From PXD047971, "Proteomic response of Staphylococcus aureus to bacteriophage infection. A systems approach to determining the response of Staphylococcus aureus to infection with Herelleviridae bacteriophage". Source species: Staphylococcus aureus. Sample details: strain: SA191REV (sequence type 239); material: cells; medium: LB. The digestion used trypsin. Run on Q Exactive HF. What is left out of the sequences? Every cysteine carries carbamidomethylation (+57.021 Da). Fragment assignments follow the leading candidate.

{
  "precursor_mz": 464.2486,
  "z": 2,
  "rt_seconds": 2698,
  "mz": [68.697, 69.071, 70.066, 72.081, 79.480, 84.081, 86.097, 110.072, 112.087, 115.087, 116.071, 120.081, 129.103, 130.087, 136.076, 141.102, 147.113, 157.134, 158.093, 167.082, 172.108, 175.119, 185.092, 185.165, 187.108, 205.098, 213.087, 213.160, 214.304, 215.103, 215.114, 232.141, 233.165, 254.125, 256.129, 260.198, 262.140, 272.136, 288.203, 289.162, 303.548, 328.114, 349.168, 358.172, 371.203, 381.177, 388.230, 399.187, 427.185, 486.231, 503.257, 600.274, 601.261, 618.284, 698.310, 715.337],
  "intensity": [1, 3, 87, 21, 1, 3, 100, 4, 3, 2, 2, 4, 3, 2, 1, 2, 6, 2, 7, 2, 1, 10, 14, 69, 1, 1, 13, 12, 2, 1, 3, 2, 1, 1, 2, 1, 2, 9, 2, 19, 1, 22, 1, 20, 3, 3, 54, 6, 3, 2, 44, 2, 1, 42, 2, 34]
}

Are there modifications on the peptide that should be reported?
None to report.

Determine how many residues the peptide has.
9 residues in total.

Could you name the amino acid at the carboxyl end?
Arginine, i.e. R.

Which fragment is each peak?
175.119,y1
232.141,y2
289.162,y3
388.230,y4
503.257,y5
618.284,y6
715.337,y7
358.172,y7++
213.160,b2
158.093,y1-NH3
215.114,y2-NH3
272.136,y3-NH3
371.203,y4-NH3
486.231,y5-NH3
600.274,y6-H2O
601.261,y6-NH3
698.310,y7-NH3
349.168,y7-H2O++
185.165,a2
185.092,internal PD-CO
187.108,internal DV-CO
213.087,internal PD
215.103,internal DV
328.114,internal PDD
427.185,internal VPDD
70.066,imm. P
72.081,imm. V
86.097,imm. L/I
112.087,imm. R-NH3

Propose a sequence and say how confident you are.
IVPDDVGGR [very high, 99%]

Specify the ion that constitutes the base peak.
m/z 86.097, ion imm. L/I, the immonium ion of leucine or isoleucine.

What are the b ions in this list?
b2.